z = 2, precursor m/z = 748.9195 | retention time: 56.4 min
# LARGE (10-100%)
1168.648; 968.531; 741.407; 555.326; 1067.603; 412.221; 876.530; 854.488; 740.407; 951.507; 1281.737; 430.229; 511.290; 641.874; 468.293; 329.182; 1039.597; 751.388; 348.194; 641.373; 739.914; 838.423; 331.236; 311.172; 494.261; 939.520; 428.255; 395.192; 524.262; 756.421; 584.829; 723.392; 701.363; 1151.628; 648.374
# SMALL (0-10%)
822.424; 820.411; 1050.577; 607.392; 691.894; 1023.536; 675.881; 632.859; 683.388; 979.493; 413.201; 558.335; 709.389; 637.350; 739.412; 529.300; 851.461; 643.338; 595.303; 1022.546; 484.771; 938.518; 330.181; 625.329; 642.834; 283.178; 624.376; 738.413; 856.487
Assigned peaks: TLN-H2O internal = 311.172, TLN internal = 329.182, y3 = 331.236, y4 = 468.293, y8^2 = 484.771, b5-H2O = 511.290, LWSH internal = 524.262, b5 = 529.300, y5 = 555.326, b6-H2O = 625.329, y11-NH3^2 = 632.859, y11^2 = 641.373, y11^2 13C = 641.874, b6 = 643.338, y12-NH3^2 = 683.388, y12^2 = 691.894, y6-H2O = 723.392, b7-H2O = 738.413, b7-NH3 = 739.412, parent-H2O^2 = 739.914, parent-NH3^2 = 740.407, y6 = 741.407, b7 = 756.421, y7 = 854.488, y8-NH3 = 951.507, y8 = 968.531, y11 = 1281.737
ID: NTVTLNLWSHLAK
Estimated confidence: 99%
Elemental formula: C68H109N19O19
Calculated mass: 1495.8147 Da
Precursor mass error: +6.5 ppm
Explained intensity: 50%
Bonds covered: 8 of 12

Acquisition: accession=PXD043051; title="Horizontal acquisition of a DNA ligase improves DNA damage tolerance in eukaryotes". Sample from Adineta vaga. Proteins were digested with trypsin. Spectrometer: timsTOF Pro.